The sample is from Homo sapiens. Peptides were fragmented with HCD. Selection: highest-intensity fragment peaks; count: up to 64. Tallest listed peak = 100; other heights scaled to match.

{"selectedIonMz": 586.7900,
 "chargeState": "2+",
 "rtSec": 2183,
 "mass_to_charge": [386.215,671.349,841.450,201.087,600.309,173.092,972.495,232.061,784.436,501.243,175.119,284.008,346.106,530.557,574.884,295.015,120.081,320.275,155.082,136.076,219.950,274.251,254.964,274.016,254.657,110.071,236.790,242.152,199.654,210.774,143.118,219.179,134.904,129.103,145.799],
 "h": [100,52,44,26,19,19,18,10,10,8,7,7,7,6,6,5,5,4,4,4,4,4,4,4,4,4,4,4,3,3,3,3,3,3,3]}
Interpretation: AEMGLAVDPNR - near certain
Mods: none
Chemical formula: C48H81N15O17S
Calculated mass: 1171.5656 Da
Precursor error: -0.1 ppm
Bonds covered: 8 of 10
From protein: Nucleolar protein 16 (NOP16, Q9Y3C1)
Residues: 54-64
Precursor neutral mass: 1171.565 Da
Order taken from the database: A1-E2, P9-N10
Labelled peaks: {"175.119": "y1", "386.215": "y3", "501.243": "y4", "600.309": "y5", "671.349": "y6", "784.436": "y7", "841.450": "y8", "972.495": "y9", "201.087": "b2", "173.092": "a2", "242.152": "internal GLA"}